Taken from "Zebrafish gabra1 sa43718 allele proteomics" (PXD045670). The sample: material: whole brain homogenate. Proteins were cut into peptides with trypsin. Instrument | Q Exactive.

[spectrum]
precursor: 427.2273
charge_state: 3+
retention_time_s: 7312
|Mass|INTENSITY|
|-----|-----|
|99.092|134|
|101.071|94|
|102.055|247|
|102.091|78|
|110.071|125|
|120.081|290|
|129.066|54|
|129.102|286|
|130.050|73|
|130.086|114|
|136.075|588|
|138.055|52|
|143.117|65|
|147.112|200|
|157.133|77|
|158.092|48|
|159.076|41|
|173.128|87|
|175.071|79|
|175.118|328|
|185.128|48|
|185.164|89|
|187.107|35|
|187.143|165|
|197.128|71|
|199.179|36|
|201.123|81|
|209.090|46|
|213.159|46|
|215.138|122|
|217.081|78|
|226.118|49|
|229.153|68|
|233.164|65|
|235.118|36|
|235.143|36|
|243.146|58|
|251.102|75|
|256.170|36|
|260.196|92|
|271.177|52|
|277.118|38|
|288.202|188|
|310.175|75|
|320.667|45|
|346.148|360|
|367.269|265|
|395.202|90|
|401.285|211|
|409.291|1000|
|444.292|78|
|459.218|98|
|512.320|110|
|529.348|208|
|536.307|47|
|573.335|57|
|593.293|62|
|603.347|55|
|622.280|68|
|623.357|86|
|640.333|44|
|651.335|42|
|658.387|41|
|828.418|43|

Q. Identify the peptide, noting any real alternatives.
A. NKTDYEQLLR (very strong)

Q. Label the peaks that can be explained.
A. 101.071 imm Q, 102.055 imm E, 136.075 imm Y, 158.092 y1-17, 175.118 y1, 226.118 b2-17, 243.146 b2, 271.177 y2-17, 288.202 y2, 401.285 y3, 459.218 b4, 512.320 y4-17, 529.348 y4, 622.280 b5, 640.333 prec^2, 658.387 y5

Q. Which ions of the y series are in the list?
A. y1, y2, y3, y4 and y5.

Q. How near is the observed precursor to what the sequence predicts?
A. Compared with the calculated m/z (427.2262), the error amounts to +2.5 ppm.

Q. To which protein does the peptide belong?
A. Si:ch211-243g18.2 (si:ch211-243g18.2, F6P9S6), residues 351 to 360.

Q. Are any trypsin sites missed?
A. The enzyme failed to cut after K2, giving a count of 1.